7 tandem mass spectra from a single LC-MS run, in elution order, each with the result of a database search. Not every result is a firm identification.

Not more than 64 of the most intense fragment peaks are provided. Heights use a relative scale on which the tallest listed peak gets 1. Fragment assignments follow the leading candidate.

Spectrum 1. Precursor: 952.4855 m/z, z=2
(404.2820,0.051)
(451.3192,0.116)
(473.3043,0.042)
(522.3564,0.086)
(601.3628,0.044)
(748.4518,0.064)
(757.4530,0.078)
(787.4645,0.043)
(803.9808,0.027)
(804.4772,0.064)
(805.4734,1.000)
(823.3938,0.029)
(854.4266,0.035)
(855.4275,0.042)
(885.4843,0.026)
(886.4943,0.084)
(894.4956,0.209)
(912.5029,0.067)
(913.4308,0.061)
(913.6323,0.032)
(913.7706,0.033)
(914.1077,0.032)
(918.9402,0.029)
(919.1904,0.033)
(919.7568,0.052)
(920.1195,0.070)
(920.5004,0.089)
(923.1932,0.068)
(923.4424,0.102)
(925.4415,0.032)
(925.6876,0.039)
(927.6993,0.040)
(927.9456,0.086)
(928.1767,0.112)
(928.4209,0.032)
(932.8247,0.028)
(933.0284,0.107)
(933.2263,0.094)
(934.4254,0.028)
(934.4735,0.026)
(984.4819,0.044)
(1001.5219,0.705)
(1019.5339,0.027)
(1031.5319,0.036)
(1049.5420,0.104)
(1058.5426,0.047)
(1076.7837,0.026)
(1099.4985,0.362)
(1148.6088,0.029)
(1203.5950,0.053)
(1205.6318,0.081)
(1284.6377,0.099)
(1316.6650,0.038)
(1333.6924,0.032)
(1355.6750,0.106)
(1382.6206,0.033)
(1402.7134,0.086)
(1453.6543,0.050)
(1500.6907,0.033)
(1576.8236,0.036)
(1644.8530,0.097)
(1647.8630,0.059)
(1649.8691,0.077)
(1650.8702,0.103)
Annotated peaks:
451.3192 → y1 +K(tmtpro)
522.3564 → y2 +A
748.4518 → y4 +PE
805.4734 → y5 +G
920.5004 → y6 +D
1049.5420 → y7 +E
1148.6088 → y8 +V
1205.6318 → y9 +G
1333.6924 → y10 +Q
1500.6907 → y11 +S(ph)
404.2820 → b1 +(tmtpro)-V
855.4275 → b5
1099.4985 → b7 +ED
1382.6206 → b10 +GPE
1453.6543 → b11 +A
787.4645 → y5-H2O
1031.5319 → y7-H2O
1316.6650 → y10-NH3
1402.7134 → y11-H3PO4
473.3043 → b2-H3PO4
601.3628 → b3-H3PO4
757.4530 → b5-H3PO4
886.4943 → b6-H3PO4
1001.5219 → b7-H3PO4
1058.5426 → b8-H3PO4
1284.6377 → b10-H3PO4
1355.6750 → b11-H3PO4
Possible sequences:
1) (tmtpro)-VS(ph)QGVEDGPEAK(tmtpro) (very strong)
Error: -1.1 ppm | Explained intensity: 63%

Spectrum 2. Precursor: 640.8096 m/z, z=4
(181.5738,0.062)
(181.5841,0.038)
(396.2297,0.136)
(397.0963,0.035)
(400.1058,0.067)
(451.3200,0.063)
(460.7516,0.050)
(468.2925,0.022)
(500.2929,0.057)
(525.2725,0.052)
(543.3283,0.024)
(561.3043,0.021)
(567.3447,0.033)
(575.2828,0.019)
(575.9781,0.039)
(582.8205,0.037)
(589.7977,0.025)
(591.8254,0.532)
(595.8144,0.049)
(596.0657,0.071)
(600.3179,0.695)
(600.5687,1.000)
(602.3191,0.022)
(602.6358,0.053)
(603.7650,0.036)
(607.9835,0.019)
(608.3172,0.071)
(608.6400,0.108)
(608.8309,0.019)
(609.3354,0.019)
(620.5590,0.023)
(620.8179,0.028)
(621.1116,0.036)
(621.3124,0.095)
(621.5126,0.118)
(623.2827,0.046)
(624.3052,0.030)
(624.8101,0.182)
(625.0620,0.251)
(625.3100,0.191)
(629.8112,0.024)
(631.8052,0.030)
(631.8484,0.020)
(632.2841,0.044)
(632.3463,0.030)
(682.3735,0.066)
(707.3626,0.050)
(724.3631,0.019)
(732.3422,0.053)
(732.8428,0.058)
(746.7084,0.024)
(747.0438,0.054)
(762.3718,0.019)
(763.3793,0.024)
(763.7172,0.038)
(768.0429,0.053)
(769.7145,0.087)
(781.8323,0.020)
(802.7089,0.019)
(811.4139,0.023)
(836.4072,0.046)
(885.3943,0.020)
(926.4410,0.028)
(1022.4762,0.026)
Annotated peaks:
396.2297 → y6++
460.7516 → y7++ +E
525.2725 → y8++ +E
589.7977 → y9++ +E
500.2929 → b3++ +(tmtpro)-M(ox)K(tmtpro)D
885.3943 → b9++
624.3052 → y10-H3PO4++
732.3422 → y12-H3PO4++
707.3626 → b7-H3PO4++
836.4072 → b9-H3PO4++
624.8101 → precursor-CH4SO++++
625.0620 → precursor-CH4SO++++ isotope
625.3100 → precursor-CH4SO++++ 2nd isotope
732.8428 → y12-H3PO4++ isotope
Possible sequences:
1) (tmtpro)-M(ox)K(tmtpro)DTDS(ph)EEEIREAFR (strong)
Error: -3.1 ppm | Explained intensity: 22%

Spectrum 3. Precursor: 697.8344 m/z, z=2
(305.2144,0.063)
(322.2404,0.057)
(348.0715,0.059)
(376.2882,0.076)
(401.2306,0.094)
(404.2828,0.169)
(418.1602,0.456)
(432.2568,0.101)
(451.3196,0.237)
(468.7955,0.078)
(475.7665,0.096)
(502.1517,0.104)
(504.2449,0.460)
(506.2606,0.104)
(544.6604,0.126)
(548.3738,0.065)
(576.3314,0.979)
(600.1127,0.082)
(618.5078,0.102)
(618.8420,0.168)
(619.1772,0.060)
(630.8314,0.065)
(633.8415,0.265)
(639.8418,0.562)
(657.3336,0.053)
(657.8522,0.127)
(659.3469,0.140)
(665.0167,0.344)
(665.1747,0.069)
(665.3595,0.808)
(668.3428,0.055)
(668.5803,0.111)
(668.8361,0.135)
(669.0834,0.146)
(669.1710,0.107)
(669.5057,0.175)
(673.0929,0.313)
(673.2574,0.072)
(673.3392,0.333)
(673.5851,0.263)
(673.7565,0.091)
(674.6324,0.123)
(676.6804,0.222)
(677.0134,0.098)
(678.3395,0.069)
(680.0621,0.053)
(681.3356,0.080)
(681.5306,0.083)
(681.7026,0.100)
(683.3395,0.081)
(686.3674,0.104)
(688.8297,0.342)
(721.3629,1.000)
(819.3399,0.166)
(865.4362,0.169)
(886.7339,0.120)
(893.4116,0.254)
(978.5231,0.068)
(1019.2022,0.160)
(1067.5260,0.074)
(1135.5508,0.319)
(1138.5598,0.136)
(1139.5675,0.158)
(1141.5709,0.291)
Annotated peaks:
432.2568 → y4
819.3399 → y7 +YGS(ph)
404.2828 → b1 +(tmtpro)-V
576.3314 → b3 +GD
721.3629 → y7-H3PO4
893.4116 → y9-H3PO4
865.4362 → b6-H3PO4
978.5231 → b7-H3PO4
376.2882 → a1
688.8297 → precursor-H2O++
305.2144 → intact tag
Possible sequences:
1) (tmtpro)-VGDYGS(ph)LSGR (strong)
Error: -1.5 ppm | Explained intensity: 28%

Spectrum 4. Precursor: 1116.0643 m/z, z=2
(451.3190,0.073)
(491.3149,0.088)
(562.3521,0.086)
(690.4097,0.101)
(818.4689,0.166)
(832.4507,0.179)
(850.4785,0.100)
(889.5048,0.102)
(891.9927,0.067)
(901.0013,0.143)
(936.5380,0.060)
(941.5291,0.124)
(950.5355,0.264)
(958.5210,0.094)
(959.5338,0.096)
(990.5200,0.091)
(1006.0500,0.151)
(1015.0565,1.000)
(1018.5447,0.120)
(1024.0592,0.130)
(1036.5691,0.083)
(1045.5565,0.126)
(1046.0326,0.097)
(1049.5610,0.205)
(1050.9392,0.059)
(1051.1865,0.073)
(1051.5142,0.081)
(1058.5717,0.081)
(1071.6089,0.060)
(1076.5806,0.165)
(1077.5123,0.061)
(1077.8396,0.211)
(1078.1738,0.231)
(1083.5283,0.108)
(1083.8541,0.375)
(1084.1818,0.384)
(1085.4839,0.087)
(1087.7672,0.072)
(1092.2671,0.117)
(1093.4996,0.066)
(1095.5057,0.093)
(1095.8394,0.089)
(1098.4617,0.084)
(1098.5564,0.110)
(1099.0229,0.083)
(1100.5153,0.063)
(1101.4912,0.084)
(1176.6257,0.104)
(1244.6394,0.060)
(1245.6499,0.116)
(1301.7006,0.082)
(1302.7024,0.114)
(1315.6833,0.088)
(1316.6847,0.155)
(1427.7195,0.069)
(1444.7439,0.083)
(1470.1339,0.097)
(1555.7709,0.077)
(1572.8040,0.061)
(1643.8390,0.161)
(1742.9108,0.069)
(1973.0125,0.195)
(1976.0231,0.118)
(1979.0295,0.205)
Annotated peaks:
832.4507 → y7
491.3149 → b2 +(tmtpro)-SV
562.3521 → b3 +A
690.4097 → b4 +Q
818.4689 → b5 +Q
889.5048 → b6 +A
1244.6394 → y11-H3PO4
1315.6833 → y12-H3PO4
958.5210 → b7-H3PO4
1071.6089 → b8-H3PO4
1301.7006 → b10-H3PO4
1979.0295 → b15-H2O
1302.7024 → b10-H3PO4 isotope
Possible sequences:
1) (tmtpro)-SVAQQAS(ph)LTEQRLTVES (strong)
2) (tmtpro)-SVAQQASLT(ph)EQRLTVES (very weak)
Error: -1.2 ppm | Explained intensity: 17%

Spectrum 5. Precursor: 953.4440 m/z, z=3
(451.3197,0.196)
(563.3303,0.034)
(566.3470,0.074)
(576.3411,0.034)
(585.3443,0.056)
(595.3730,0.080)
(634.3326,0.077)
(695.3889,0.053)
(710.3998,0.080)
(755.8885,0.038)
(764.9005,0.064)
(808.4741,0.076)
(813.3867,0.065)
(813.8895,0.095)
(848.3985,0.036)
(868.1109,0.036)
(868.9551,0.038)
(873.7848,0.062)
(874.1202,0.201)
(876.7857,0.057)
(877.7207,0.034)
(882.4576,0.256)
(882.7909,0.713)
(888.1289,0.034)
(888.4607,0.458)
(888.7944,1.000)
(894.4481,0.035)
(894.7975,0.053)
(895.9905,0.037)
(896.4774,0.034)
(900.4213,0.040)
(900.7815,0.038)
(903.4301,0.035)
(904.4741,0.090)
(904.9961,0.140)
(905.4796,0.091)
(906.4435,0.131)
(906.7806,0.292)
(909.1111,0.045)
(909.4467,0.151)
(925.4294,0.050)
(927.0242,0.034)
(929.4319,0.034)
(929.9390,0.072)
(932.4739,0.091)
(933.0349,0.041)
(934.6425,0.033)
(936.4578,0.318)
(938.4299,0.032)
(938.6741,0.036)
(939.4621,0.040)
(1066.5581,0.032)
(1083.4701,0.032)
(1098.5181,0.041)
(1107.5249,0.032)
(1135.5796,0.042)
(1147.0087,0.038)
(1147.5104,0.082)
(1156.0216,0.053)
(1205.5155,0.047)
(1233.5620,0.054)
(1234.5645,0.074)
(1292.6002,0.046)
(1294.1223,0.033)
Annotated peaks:
451.3197 → y1 +K(tmtpro)
566.3470 → y2 +D
695.3889 → y3 +E
808.4741 → y4 +L
1066.5581 → y6 +EE
1233.5620 → y7 +S(ph)
634.3326 → b5++
813.3867 → b8++ +END
1135.5796 → y7-H3PO4
585.3443 → b5-H3PO4++
813.8895 → b8++ isotope
1234.5645 → y7 isotope
Possible sequences:
1) (tmtpro)-K(tmtpro)TS(ph)FDENDS(ph)EELEDK(tmtpro) (moderate)
2) (tmtpro)-K(tmtpro)T(ph)SFDENDS(ph)EELEDK(tmtpro) (very weak)

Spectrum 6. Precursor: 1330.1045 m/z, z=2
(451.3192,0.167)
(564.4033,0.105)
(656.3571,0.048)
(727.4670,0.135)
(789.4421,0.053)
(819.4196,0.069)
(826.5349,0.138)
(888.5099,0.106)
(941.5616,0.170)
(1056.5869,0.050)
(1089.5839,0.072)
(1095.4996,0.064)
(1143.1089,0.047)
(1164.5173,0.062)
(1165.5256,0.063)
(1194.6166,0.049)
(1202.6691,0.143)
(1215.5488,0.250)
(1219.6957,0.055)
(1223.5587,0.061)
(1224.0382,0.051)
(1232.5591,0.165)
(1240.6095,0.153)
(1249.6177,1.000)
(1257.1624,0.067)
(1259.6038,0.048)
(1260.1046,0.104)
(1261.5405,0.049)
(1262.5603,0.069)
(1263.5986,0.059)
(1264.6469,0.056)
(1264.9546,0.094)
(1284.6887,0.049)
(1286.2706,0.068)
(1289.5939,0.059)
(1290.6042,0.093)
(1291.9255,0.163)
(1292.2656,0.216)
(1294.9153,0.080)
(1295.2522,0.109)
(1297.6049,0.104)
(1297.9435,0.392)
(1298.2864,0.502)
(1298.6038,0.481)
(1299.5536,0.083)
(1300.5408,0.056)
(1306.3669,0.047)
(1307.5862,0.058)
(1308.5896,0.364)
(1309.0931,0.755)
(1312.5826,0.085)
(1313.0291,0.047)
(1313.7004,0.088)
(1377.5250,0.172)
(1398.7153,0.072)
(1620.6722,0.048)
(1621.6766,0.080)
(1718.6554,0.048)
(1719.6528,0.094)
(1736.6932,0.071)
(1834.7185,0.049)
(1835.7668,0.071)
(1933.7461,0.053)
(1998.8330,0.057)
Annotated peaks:
451.3192 → y1 +K(tmtpro)
564.4033 → y2 +L
727.4670 → y3 +Y
826.5349 → y4 +V
941.5616 → y5 +D
1056.5869 → y6 +D
656.3571 → b3 +(tmtpro)-SYT
819.4196 → b4 +Y
1095.4996 → b6 +M(ox)E
1377.5250 → b8 +S(ph)D
1718.6554 → b11 +PED
1164.5173 → b7-H3PO4
1620.6722 → b11-H3PO4
1165.5256 → b7-H3PO4 isotope
1621.6766 → b11-H3PO4 isotope
1719.6528 → b11 isotope
Possible sequences:
1) (tmtpro)-SYTYM(ox)ES(ph)DPEDDVYLK(tmtpro) (strong)
Error: -0.0 ppm | Explained intensity: 18%

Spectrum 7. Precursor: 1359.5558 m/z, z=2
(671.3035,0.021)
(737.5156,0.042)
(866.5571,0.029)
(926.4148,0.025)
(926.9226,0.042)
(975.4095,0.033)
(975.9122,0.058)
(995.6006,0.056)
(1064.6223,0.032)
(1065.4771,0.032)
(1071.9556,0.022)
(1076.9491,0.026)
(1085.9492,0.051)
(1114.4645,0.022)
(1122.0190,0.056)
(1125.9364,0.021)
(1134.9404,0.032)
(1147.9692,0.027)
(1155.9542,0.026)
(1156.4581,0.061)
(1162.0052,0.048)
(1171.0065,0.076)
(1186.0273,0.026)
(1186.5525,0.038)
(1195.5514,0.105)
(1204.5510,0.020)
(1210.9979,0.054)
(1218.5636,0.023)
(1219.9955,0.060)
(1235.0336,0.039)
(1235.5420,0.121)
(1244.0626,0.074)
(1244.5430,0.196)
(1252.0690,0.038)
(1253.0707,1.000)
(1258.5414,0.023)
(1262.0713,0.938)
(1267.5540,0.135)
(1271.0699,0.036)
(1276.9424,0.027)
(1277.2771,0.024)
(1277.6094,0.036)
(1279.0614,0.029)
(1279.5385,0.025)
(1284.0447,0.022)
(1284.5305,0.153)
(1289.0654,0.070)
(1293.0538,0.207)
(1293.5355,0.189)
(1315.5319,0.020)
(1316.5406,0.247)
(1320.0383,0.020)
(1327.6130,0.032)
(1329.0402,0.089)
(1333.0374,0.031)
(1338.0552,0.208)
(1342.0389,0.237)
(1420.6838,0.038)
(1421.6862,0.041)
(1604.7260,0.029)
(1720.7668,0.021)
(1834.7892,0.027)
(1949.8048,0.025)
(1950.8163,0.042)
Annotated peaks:
737.5156 → b1 +(tmtpro)-K(tmtpro)
866.5571 → b2 +E
995.6006 → b3 +E
1420.6838 → b6 +S(ph)EE
1064.6223 → b4-H3PO4
1604.7260 → b8-H3PO4
1834.7892 → b10-H3PO4
1125.9364 → b13-NH3++
1210.9979 → b15-NH3++
1284.5305 → b16-NH3++
1421.6862 → b6 isotope
Possible sequences:
1) (tmtpro)-K(tmtpro)EES(ph)EES(ph)DDDMGFGLFD (strong)
Error: -0.7 ppm | Explained intensity: 9%

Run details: Source species: Mus musculus. Experimental condition: material: bone marrow-derived macrophages. The enzyme used for digestion was trypsin. Spectra from Orbitrap Eclipse, fragmentation method CID.